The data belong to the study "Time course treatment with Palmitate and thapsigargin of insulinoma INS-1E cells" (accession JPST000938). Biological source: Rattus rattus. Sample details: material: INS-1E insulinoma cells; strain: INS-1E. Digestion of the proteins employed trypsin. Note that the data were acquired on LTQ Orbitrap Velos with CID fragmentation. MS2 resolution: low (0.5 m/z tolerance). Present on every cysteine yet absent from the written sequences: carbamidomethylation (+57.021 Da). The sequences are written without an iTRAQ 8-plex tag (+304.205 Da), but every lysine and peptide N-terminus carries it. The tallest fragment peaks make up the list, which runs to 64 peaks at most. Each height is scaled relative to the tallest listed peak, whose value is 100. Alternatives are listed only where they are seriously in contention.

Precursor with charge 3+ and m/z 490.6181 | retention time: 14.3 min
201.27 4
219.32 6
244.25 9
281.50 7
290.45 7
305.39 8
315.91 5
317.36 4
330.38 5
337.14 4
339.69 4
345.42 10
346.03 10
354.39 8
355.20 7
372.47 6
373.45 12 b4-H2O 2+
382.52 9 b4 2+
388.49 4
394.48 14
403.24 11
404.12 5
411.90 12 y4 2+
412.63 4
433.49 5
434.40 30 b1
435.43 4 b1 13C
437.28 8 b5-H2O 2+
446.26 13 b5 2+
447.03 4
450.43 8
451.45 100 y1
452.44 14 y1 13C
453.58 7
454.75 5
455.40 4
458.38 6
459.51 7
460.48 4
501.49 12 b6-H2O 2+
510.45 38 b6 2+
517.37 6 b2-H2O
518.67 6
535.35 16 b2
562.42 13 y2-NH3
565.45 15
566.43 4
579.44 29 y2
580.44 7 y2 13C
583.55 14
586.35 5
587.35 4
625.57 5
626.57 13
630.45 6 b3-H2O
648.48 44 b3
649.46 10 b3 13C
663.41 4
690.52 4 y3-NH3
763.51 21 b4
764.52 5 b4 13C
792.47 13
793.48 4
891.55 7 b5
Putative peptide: ETLDQQK
Estimated confidence: 99%
PTMs: only the fixed ones
Monoisotopic mass: 1468.8347 Da
Error: -1.5 ppm
Explained intensity: 60%
Cleavages seen: 6 of 6
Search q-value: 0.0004
Observed mass: 1468.832 Da
Order not shown by the fragments: none